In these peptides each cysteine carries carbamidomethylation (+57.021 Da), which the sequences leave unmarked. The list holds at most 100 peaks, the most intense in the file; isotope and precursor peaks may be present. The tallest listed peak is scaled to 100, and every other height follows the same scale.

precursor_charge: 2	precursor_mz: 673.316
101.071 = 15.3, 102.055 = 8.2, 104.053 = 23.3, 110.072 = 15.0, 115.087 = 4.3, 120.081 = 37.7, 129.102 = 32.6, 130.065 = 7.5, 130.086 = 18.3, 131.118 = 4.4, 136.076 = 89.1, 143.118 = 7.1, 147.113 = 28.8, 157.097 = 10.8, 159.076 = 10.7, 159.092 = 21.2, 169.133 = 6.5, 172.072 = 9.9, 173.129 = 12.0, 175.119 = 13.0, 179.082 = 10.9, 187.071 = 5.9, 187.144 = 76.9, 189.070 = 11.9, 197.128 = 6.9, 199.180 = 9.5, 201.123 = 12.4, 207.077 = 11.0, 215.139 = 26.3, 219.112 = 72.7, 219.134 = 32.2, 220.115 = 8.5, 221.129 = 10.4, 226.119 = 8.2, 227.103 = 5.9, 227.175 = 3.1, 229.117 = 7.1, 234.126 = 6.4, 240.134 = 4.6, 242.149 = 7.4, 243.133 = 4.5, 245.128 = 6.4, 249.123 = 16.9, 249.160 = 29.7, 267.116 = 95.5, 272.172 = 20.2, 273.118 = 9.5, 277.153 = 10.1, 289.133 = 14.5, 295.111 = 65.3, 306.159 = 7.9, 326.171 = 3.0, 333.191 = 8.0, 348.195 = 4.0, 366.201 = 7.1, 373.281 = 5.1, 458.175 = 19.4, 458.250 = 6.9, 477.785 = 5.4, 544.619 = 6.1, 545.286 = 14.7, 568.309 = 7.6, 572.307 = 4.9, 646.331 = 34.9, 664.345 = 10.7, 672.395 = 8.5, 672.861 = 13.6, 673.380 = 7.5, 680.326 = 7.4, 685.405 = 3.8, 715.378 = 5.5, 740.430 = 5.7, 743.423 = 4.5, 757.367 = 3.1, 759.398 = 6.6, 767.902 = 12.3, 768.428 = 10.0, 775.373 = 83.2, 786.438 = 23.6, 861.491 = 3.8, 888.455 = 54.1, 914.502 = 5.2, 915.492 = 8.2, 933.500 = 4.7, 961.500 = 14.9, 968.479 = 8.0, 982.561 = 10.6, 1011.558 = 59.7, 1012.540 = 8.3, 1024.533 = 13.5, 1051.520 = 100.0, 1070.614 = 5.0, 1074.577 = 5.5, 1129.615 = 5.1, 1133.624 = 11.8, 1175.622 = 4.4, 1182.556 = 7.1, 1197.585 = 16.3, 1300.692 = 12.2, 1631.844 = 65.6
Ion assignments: y1 +R (175.119), y2 +P (272.172), y3 +W (458.250), y4 +S (545.286), y5 +T (646.331), y6 +E (775.373), y7 +I (888.455), y8 +Y (1051.520), y9 +M (1182.556), b2 +YM (295.111), b3 +Y (458.175), y6-H2O (757.367), a2 (267.116), immonium E (102.055), immonium M (104.053), immonium Y (136.076), immonium W (159.092)
Putative peptide: YMYIETSWPR [almost certain, 99%]
Modified residues: none
Chemical formula: C63H88N14O17S
Theoretical neutral mass: 1344.6173 Da
Cleavages seen: 9 of 9
Source protein: MAM and LDL-receptor class A domain-containing protein (NEMVEDRAFT_v1g239043, A7RL31)
Organism: Nematostella vectensis
Precursor neutral mass: 1344.617 Da
Order not fixed by the main ion series: none

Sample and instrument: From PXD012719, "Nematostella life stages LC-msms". The sample derives from Nematostella vectensis. Proteolytic enzyme: trypsin. Measured on Q Exactive. Peaks come from MaxQuant's processed lists, in which most multiply charged fragments are given as 1+.